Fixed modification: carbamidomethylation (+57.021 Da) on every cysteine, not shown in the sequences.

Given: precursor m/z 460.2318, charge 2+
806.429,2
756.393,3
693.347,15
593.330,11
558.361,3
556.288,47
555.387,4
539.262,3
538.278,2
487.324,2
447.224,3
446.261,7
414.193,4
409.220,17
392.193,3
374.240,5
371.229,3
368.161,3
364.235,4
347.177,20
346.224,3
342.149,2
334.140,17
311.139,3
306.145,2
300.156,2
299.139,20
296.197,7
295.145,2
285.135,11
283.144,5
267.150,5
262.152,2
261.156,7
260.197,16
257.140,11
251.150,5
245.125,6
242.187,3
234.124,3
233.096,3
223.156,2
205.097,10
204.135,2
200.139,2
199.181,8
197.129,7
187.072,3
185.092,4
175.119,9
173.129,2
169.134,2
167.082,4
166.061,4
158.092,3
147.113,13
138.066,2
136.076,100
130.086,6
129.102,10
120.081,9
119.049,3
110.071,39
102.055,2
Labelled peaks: y1+ 147.113; y2+ 260.197; y4+ 446.261; y5+ 593.330; y6+ 756.393; y1-H2O+ 129.102; y1-NH3+ 130.086; y2-H2O+ 242.187; y3-H2O+ 371.229; a2+ 299.139; int. GEL 300.156; int. FGE 334.140; int. YFG 368.161; int. FGEL 447.224; imm E 102.055; imm F 120.081; imm Y 136.076
Leading candidate: YYFGELK
Est. probability: 99%
PTMs: none | Elemental formula: C46H62N8O12 | Intensity explained: 42% | From protein: Putative dipeptidase (pepD2, D5RFX7) | Neutral mass: 918.449 Da | Order not fixed by the main ion series: G4-E5
Further peaks fit a co-eluting peptide: LLHFFSR (2+), giving y1+ 175.119; y2+ 262.152; b3+ 364.235; y3+ 409.220; y4+ 556.288; y5+ 693.347; y6+ 806.429

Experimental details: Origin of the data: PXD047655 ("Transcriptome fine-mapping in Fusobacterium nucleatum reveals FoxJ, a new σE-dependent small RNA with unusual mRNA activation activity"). Organism(s): Fusobacterium nucleatum subsp. nucleatum ATCC 23726. Experimental condition: strain: ATCC 23726; material: cells; genome: NZ_CP028109.1. Proteins were digested with trypsin. MS/MS on Orbitrap Fusion, fragmentation by HCD.